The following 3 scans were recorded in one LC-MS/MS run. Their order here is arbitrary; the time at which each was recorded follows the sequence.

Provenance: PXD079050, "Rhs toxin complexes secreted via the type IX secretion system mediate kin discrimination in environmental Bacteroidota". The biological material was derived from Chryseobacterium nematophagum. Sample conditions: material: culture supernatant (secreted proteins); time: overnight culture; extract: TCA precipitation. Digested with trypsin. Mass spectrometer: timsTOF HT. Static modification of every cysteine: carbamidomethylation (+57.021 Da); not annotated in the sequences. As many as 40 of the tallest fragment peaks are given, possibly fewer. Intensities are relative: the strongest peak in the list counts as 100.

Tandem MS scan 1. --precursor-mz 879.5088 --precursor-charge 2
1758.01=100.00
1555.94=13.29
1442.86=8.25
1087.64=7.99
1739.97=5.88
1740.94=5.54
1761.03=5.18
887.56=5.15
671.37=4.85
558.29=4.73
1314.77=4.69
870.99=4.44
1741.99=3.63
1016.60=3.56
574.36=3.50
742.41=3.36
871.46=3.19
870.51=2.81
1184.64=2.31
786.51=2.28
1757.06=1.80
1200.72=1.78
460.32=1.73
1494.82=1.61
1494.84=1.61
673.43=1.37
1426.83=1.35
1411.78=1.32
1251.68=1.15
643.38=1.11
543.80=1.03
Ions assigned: y4 = 460.32, b5 = 558.29, y5 = 574.36, a6 = 643.38, b6 = 671.37, y6 = 673.43, b7 = 742.41, y7 = 786.51, precursor-H2O^2 = 870.51, precursor-NH3^2 = 870.99, b8 = 871.46, y8 = 887.56, y9 = 1016.60, y10 = 1087.64, b11 = 1184.64, y11 = 1200.72, y12 = 1314.77, b13 = 1411.78, y13 = 1442.86, b14-H2O = 1494.82, y14 = 1555.94, precursor = 1758.01
Proposed peptide: SDLKNLAETLVNLTVK
Assignment confidence: 0.99
RT: 61.2 min

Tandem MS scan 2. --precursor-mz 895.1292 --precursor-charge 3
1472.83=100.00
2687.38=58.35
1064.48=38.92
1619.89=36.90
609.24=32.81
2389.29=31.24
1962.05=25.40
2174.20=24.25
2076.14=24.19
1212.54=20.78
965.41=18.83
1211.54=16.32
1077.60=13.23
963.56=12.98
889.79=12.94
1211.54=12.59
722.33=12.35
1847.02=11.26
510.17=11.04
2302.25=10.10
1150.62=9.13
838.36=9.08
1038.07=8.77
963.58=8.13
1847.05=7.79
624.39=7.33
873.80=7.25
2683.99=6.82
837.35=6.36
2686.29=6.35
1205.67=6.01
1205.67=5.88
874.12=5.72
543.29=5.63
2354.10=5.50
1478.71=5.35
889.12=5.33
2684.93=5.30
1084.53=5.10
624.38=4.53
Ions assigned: b4 = 510.17, b5 = 609.24, y6 = 624.38, b6 = 722.33, b7 = 837.35, precursor-H2O^3 = 889.12, y9 = 963.56, b9 = 965.41, y21^2 = 1038.07, b10 = 1064.48, y11 = 1077.60, y12 = 1205.67, b11 = 1211.54, y15 = 1472.83, b14 = 1478.71, y16 = 1619.89, y19 = 1847.02, y20 = 1962.05, y22 = 2174.20, y23 = 2302.25, y24 = 2389.29
Proposed peptide: M(ox)M(ox)SQVLDGAVFPGIQGGPLEHVIAGK
Assignment confidence: 0.99
RT: 56.1 min

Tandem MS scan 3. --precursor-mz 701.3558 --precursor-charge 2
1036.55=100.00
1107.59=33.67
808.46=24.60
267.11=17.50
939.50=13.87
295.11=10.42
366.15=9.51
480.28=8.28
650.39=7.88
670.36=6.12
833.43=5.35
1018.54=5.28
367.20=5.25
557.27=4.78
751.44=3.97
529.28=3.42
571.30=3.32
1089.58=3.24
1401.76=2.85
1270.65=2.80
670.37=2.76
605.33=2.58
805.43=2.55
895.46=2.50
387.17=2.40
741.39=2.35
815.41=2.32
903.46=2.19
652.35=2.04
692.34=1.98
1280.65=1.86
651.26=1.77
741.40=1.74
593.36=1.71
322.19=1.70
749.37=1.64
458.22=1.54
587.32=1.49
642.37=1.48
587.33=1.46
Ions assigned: a2 = 267.11, b2 = 295.11, b3 = 366.15, y3 = 367.20, int(PMGT) = 387.17, y4 = 480.28, int(PMGTGI) = 557.27, y5 = 593.36, y6 = 650.39, b6 = 651.26, precursor-H2O^2 = 692.34, y7 = 751.44, y8 = 808.46, y9 = 939.50, y10-H2O = 1018.54, y10 = 1036.55, y11-H2O = 1089.58, y11 = 1107.59, y12 = 1270.65
Proposed peptide: MYAPMGTGILYGK
Assignment confidence: 0.99
RT: 44.3 min